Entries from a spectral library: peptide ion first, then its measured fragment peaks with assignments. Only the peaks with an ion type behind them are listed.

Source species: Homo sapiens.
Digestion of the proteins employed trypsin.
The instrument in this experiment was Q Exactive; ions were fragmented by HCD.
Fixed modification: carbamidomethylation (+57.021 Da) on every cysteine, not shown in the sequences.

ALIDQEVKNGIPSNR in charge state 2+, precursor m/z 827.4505
101.071 2 imm. Q
157.133 13 a2
175.119 10 y1
185.128 23 b2
229.119 2 int(ID)
244.093 6 int(DQ)
258.108 3 int(QE)
298.212 6 b3
357.176 7 int(IDQ)
373.135 9 int(DQE)
376.195 4 y3
413.239 6 b4
456.217 8 y4-NH3
472.204 3 int(DQEV)
473.246 100 y4
486.220 4 int(IDQE)
541.296 5 b5
586.331 4 y5
612.327 4 y11-H2O²⁺
612.821 10 y11-NH3²⁺
621.333 10 y11²⁺
643.351 24 y6
653.316 3 b6-NH3
670.338 15 b6
678.846 17 y12²⁺
726.880 3 y13-NH3²⁺
735.387 19 y13²⁺
740.369 4 y7-NH3
757.394 43 y7
769.409 7 b7
791.932 5 y14²⁺
818.446 5 parent-H2O²⁺
818.936 17 parent-NH3²⁺
868.462 4 y8-NH3
885.488 47 y8
984.557 33 y9
994.528 3 b9-NH3
1011.548 4 b9
1068.566 6 b10
1096.578 4 y10-NH3
1113.599 24 y10
1153.661 5 a11
1164.629 4 b11-NH3
1181.650 15 b11
1224.630 5 y11-NH3
1241.657 12 y11
1339.666 6 y12-NH3
1356.684 30 y12
1469.765 6 y13
Certainty: firm, 99%

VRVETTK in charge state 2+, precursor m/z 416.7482
101.108 3 imm. K
129.102 100 y1-H2O
130.086 85 y1-NH3
147.113 99 y1
229.117 3 int(VE)
230.150 11 y2-H2O
231.134 2 y2-NH3
239.150 23 b2-NH3
248.160 26 y2
256.176 13 b2
284.166 3 b5-H2O²⁺
293.172 4 b5²⁺
327.250 2 a3
331.198 2 y3-H2O
334.689 10 b6-H2O²⁺
338.218 3 b3-NH3
349.208 15 y3
355.244 6 b3
358.700 5 y6-NH3²⁺
407.742 42 parent-H2O²⁺
456.292 12 a4
467.258 2 b4-NH3
484.287 58 b4
557.339 17 a5
567.323 34 b5-H2O
577.318 13 y5
585.334 67 b5
658.386 53 a6
668.371 42 b6-H2O
686.382 63 b6
716.392 5 y6-NH3
Certainty: firm, 99%

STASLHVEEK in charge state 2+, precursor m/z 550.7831
110.071 23 imm. H
129.102 40 y1-H2O
130.086 17 y1-NH3
147.113 29 y1
159.076 4 int(AS)
161.092 60 a2
171.076 59 b2-H2O
189.087 53 b2
209.139 4 int(HV-CO)
237.134 9 int(HV)
242.113 38 b3-H2O
258.145 34 y2-H2O
260.124 11 b3
276.155 24 y2
321.166 4 y5²⁺
329.146 18 b4-H2O
338.181 13 int(SLH)
347.155 8 b4
348.165 4 int(HVE-H2O)
350.218 4 int(LHV)
366.177 4 int(HVE)
387.187 17 y3-H2O
405.198 15 y3
409.219 21 int(ASLH)
421.224 23 y7²⁺
437.250 14 int(SLHV)
442.227 5 b5-H2O
447.737 9 y8-H2O²⁺
456.742 38 y8²⁺
495.221 8 int(HVEE)
498.259 4 y9-H2O²⁺
504.266 33 y4
507.265 16 y9²⁺
541.776 12 parent-H2O²⁺
569.302 10 a6
597.298 17 b6
641.324 59 y5
696.365 12 b7
754.409 32 y6
823.427 3 y7-H2O
825.407 12 b8
841.440 76 y7
894.465 13 y8-H2O
912.478 100 y8
954.447 5 b9
1013.526 5 y9
Certainty: firm, 99%